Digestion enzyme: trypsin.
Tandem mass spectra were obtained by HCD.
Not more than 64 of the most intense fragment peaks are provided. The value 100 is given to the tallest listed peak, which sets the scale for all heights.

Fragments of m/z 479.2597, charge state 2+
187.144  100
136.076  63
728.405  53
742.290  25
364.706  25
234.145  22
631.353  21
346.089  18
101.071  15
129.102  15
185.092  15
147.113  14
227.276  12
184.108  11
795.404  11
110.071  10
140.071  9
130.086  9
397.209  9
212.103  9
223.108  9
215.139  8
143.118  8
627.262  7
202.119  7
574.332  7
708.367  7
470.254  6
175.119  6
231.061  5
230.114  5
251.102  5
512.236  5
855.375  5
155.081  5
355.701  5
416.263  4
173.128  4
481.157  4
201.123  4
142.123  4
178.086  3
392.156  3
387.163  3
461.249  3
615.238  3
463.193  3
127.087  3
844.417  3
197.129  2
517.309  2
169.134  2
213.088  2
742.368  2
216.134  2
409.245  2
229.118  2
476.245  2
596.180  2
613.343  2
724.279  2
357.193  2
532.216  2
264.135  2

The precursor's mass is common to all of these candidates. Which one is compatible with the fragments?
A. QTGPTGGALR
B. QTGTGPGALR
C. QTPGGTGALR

It is C, QTPGGTGALR.

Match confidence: very strong
Fragment matches: {"175.12": "y1", "416.26": "y4", "517.31": "y5", "574.33": "y6", "631.35": "y7", "728.41": "y8", "364.71": "y8^2", "230.11": "b2", "613.34": "y7-18", "355.70": "y8-18^2", "212.10": "b2-18", "213.09": "b2-17", "101.07": "a1", "202.12": "a2", "470.25": "precursor-18^2"}